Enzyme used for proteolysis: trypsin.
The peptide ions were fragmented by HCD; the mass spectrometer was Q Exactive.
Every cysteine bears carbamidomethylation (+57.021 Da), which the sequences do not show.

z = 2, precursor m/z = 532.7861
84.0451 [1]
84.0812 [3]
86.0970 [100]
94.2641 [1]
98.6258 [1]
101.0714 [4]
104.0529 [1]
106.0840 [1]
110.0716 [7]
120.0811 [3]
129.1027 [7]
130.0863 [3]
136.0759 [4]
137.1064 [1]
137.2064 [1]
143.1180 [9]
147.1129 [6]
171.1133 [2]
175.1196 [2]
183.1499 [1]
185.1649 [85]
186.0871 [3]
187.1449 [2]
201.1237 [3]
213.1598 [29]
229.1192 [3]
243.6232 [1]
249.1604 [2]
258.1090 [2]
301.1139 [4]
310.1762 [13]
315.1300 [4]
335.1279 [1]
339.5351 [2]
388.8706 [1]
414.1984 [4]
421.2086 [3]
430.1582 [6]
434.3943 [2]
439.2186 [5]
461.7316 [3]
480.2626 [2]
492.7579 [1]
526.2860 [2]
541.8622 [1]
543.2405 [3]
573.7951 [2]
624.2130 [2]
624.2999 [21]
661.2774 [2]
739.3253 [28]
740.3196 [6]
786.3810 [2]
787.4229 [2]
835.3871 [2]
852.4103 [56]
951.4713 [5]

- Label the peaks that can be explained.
  147.11 (y1); 310.18 (y2); 439.22 (y3); 624.30 (y5); 739.33 (y6); 852.41 (y7); 951.47 (y8); 213.16 (b2); 129.10 (y1-H2O); 130.09 (y1-NH3); 421.21 (y3-H2O); 835.39 (y7-NH3); 185.16 (a2); 186.09 (GQ internal); 201.12 (ID-CO internal); 229.12 (ID internal); 258.11 (QE internal); 301.11 (DGQ internal); 315.13 (GQE internal); 414.20 (IDGQ internal); 430.16 (DGQE internal); 84.05 (imm(E-H2O)); 84.08 (imm(K-NH3)); 86.10 (imm(L/I)); 101.07 (imm(Q)); 136.08 (imm(Y))

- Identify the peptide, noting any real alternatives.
  LVIDGQEYK (0.99)

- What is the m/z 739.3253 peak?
  The m/z 739.3253 peak is y6, meaning the last 6 residues (DGQEYK), charge 1+.

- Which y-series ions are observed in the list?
  y1, y2, y3, y5, y6, y7 and y8.

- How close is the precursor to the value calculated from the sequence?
  Error in ppm: +2.5 (calculated m/z 532.7848).